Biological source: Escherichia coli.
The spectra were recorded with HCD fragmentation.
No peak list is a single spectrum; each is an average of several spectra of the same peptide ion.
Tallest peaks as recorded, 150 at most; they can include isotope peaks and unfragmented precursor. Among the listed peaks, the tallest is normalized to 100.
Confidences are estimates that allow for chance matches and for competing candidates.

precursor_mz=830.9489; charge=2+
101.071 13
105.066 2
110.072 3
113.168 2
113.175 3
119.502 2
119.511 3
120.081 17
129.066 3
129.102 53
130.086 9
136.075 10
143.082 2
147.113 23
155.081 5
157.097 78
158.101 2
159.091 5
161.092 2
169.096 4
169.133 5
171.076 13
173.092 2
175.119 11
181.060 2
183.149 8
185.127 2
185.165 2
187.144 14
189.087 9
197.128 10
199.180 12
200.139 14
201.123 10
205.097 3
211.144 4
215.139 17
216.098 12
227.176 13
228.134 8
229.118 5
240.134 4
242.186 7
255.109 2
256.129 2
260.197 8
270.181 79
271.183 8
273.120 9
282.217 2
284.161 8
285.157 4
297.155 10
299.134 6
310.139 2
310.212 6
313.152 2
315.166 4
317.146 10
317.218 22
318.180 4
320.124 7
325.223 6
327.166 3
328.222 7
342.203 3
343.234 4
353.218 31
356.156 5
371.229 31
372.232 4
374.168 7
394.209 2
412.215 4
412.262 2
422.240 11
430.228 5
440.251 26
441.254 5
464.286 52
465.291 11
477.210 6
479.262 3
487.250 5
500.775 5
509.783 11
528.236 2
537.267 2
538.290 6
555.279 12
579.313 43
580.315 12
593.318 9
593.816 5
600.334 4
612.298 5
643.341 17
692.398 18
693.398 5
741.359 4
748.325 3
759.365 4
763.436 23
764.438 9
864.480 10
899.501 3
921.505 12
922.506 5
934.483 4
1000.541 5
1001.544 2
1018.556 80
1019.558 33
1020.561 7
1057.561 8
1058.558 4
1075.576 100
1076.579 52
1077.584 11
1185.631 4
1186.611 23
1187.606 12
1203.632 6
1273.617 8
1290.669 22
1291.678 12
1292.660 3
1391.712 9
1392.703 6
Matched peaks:
101.071 immonium Q
120.081 immonium F
129.102 a1
130.086 y1-NH3
147.113 y1
155.081 int GP
157.097 b1
158.101 b1 isotope
161.092 int TS-CO
171.076 int TS-H2O
173.092 int TA
185.127 int AI
187.144 int LT-CO
189.087 int TS
197.128 int LT-H2O
201.123 int ID-CO
205.097 int FG
215.139 int LT
216.098 int SQ
229.118 int ID
242.186 a2
255.109 int SQG-H2O
256.129 int PGT
260.197 y2
270.181 b2
271.183 b2 isotope
273.120 int SQG
299.134 int TSQ-H2O
313.152 int GPGT
317.146 int TSQ
317.218 y3
318.180 int FGL
320.124 int DFG
327.166 int PGTA
343.234 a3
353.218 b3-H2O
371.229 b3
372.232 b3 isotope
374.168 int TSQG
430.228 int LTSQ
440.251 b4-H2O
441.254 b4-H2O isotope
464.286 y4
465.291 y4 isotope
500.775 y10-H2O++
509.783 y10++
538.290 y11++
555.279 int PGTAID
579.313 y5
580.315 y5 isotope
593.318 y12-H2O++
593.816 y12-H2O++ isotope
643.341 b6
692.398 y6
693.398 y6 isotope
763.436 y7
764.438 y7 isotope
864.480 y8
921.505 y9
922.506 y9 isotope
1000.541 y10-H2O
1001.544 y10-H2O isotope
1018.556 y10
1019.558 y10 isotope
1020.561 y10 2nd isotope
1057.561 y11-H2O
1058.558 y11-H2O isotope
1075.576 y11
1076.579 y11 isotope
1077.584 y11 2nd isotope
1185.631 y12-H2O
1186.611 y12-NH3
1187.606 y12-NH3 isotope
1203.632 y12
1290.669 y13
1291.678 y13 isotope
1292.660 y13 2nd isotope
1391.712 y14
1392.703 y14 isotope
Possible sequences: {"[+43.0058]-LLTSQGPGTAIDFGLK": "near certain, 99%"}
PTMs: carbamylation on the N-terminus | Molecular formula: C74H121N19O24 | Theoretical neutral mass: 1659.8832 Da | Matched intensity: 83% | From protein: Protein/nucleic acid deglycase 3 (yajL, Q46948) | Protein's organism: Escherichia coli